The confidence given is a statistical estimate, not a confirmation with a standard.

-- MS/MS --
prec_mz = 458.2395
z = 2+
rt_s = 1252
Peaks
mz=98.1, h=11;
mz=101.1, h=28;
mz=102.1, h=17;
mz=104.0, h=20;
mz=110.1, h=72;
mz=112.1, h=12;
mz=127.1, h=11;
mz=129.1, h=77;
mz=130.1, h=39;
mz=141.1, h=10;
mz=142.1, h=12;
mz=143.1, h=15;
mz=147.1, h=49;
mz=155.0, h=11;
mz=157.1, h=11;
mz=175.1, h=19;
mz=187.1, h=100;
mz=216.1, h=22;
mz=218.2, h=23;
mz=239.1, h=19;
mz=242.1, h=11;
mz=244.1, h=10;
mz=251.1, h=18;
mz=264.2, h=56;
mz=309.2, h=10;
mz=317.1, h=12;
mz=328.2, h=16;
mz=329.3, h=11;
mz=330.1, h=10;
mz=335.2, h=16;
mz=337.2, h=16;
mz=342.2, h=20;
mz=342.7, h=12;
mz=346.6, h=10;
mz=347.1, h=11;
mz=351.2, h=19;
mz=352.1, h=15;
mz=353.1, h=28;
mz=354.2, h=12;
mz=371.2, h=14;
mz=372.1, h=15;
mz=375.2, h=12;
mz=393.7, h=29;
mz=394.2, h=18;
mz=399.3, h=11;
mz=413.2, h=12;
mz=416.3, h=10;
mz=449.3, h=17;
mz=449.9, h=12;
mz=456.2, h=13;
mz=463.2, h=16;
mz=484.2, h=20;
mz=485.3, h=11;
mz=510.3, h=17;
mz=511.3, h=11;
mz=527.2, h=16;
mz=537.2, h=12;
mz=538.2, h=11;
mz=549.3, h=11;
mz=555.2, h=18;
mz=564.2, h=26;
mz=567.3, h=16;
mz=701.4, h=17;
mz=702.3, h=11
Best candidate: TIHTNMAK, probability 99%
Molecular formula: C38H66N12O12S
Mass error: +0.1 ppm
Protein's organism: Chlamydomonas reinhardtii
Neutral mass: 914.464 Da
Fragment assignments:
* 104.0 = imm. M
* 110.1 = imm. H
* 129.1 = y1-H2O
* 147.1 = y1
* 187.1 = a2
* 218.2 = y2
* 449.3 = prec-H2O^2
* 463.2 = y4
* 549.3 = b5-H2O
* 564.2 = y5
* 567.3 = b5
* 701.4 = y6

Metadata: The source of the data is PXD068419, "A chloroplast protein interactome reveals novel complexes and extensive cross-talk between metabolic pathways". The biological source of the sample is Chlamydomonas reinhardtii. Recorded for this sample: material: cells; genotype: expressing Venus-3xFLAG-tagged chloroplast protein; treatment: anti-FLAG affinity purification; medium: TP medium, air bubbling, 150 umol photons m-2 s-1 light; extract: FLAG pull-down eluate, in-gel tryptic digest. The enzyme used for digestion was trypsin. Acquisition instrument: Orbitrap Fusion Lumos. MS2 resolution: low (0.5 m/z tolerance).